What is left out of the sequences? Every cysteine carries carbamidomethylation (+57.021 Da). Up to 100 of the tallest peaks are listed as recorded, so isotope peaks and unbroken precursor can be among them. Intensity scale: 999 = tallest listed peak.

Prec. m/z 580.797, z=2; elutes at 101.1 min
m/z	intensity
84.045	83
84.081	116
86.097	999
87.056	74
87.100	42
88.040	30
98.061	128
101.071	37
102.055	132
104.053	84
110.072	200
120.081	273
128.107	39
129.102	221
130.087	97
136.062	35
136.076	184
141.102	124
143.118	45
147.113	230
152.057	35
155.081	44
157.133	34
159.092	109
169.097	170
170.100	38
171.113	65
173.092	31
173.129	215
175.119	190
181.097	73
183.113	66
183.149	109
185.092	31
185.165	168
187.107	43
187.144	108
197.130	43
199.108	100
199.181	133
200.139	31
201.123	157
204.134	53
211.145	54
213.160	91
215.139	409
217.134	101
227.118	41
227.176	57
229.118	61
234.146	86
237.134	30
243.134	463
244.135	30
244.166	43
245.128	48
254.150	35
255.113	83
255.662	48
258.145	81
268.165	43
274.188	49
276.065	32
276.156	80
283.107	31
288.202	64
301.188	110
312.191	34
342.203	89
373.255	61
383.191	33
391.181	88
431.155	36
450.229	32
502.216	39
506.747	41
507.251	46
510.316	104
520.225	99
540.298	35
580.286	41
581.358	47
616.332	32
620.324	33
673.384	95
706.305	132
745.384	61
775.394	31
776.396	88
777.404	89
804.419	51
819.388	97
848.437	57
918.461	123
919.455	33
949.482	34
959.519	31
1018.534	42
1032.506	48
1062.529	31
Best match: LEVLWEDEK - 99%
Chemical formula: C53H81N11O18; Explained intensity: 41%; Bonds covered: 7 of 8; Neutral mass: 1159.579 Da; Residues whose order the peaks leave open: L1-E2
Fragment matches:
147.113 y1+
276.156 y2+
391.181 y3+
520.225 y4+
706.305 y5+
819.388 y6+
918.461 y7+
243.134 b2+
342.203 b3+
129.102 y1-H2O+
130.087 y1-NH3+
258.145 y2-H2O+
502.216 y4-H2O+
215.139 a2+
431.155 WED internal
84.045 immonium E-H2O
84.081 immonium K-NH3
86.097 immonium L/I
88.040 immonium D
102.055 immonium E
159.092 immonium W
87.100 immonium L/I isotope
244.135 b2+ isotope

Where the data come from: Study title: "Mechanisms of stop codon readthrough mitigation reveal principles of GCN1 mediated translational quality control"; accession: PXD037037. Organisms in this study: Caenorhabditis elegans and Homo sapiens. The sample was digested using trypsin. MS instrument: Q Exactive HF | fragmentation: HCD.